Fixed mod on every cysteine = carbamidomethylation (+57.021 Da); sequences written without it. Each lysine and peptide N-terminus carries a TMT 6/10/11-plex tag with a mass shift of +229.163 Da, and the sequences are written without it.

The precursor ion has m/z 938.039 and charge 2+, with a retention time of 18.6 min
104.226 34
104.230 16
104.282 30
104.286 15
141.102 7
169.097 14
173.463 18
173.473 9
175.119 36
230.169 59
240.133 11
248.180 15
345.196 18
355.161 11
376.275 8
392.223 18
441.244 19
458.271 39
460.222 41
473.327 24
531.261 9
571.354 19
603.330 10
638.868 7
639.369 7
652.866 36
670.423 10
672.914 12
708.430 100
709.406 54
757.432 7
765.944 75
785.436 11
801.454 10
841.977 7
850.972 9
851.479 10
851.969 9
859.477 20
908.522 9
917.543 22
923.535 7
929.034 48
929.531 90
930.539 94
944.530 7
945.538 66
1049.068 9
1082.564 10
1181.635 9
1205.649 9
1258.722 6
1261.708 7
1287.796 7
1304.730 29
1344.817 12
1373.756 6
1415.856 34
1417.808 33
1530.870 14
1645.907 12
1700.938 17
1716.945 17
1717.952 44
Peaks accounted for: 175.119 -> y1+ | 230.169 -> tag ion | 345.196 -> b1+ | 441.244 -> y4-NH3+ | 458.271 -> y4+ | 460.222 -> b2+ | 531.261 -> b3+ | 571.354 -> y5+ | 603.330 -> b7++ | 652.866 -> b8++ | 670.423 -> y6+ | 672.914 -> y10++ | 708.430 -> y11++ | 709.406 -> b9++ | 757.432 -> y12-NH3++ | 765.944 -> y12++ | 801.454 -> b11++ | 841.977 -> b12-H2O++ | 917.543 -> a5+ | 929.034 -> prec-H2O++ | 929.531 -> prec-NH3++ | 930.539 -> y8+ | 945.538 -> b5+ | 1205.649 -> b7+ | 1287.796 -> y9+ | 1304.730 -> b8+ | 1344.817 -> y10+ | 1415.856 -> y11+ | 1417.808 -> b9+ | 1530.870 -> y12+
Candidates, best first: {"DDAGKPYVLPSVR": "99%"}
PTMs: only the fixed ones | Chemical formula: C79[13C]8H141N19[15N]2O24 | Monoisotopic mass: 1874.0667 Da | Explained intensity: 69% | Bonds covered: 10 of 12 | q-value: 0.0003 | Measured neutral mass: 1874.063 Da | Residues the ladder does not order: P6-Y7, P10-S11

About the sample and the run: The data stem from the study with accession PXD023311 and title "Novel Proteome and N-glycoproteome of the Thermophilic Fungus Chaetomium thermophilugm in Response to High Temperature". Organism: Thermochaetoides thermophila. Experimental condition: strain: CGMCC 3.17990; material: mycelium; medium: CCM medium; time: 3 days growth; temperature: 30, 50 and 55 °C mixed in one TMT set; fraction: 8. Protease: trypsin. MS2 spectra: HCD, acquired on Q Exactive Plus.